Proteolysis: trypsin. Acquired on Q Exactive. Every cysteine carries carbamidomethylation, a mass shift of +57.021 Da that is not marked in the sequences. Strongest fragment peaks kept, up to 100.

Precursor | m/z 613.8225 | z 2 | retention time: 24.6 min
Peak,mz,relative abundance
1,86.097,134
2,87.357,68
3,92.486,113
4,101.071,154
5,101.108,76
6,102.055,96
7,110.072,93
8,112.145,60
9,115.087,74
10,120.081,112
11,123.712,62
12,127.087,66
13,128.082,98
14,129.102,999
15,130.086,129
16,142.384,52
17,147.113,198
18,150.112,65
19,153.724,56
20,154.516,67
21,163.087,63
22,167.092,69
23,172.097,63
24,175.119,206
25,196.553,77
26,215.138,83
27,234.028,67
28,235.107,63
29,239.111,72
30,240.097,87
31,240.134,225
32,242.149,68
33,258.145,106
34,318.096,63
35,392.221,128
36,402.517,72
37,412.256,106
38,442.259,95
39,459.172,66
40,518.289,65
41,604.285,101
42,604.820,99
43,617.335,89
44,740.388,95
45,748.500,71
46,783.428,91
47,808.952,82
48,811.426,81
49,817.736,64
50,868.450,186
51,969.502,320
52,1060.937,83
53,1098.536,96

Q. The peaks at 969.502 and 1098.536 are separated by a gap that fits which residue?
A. The distance between the peaks is 129.034, which fits the residue mass of glutamate (E), 129.043.

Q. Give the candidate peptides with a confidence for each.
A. KETGATSYLTR, near certain

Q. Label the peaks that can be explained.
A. 969.502 y9+; 240.134 b2-H2O+; 175.119 y1+; 868.450 y8+; 86.097 Imm-L/I; 258.145 b2+; 604.820 precursor-H2O++; 1098.536 y10+; 102.055 Imm-E; 740.388 y6+; 811.426 y7+; 101.108 a1+